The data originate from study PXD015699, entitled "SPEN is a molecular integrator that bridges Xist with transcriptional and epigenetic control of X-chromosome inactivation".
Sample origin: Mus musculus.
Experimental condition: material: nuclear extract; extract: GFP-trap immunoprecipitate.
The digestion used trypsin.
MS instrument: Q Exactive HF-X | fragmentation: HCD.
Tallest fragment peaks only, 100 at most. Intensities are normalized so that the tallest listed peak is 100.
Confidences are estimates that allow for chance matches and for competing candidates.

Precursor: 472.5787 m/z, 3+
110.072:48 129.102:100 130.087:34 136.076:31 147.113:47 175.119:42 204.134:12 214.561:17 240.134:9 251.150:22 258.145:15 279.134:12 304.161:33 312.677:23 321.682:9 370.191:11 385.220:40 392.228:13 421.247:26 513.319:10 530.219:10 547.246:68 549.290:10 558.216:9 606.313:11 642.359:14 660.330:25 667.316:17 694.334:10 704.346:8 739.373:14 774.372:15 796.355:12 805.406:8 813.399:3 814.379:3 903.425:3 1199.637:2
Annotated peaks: {"175.119": "y1", "304.161": "y2", "547.246": "y4", "660.330": "y5", "774.372": "y6", "385.220": "b3", "513.319": "b4", "642.359": "b5", "321.682": "b5^2", "530.219": "y4-NH3", "312.677": "b5-H2O^2", "739.373": "b6-NH3", "370.191": "b6-NH3^2"}
Proposed sequence: RLDKENLNEER
Confidence: very strong, 99%
Molecular formula: C57H98N20O22 | Monoisotopic mass: 1414.7165 Da | Intensity explained: 39% | Bonds covered: 7 of 10 | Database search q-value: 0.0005 | Source protein: UPF3 regulator of nonsense transcripts homolog B (yeast) (Upf3b, Q3ULL6) | Neutral mass: 1414.714 Da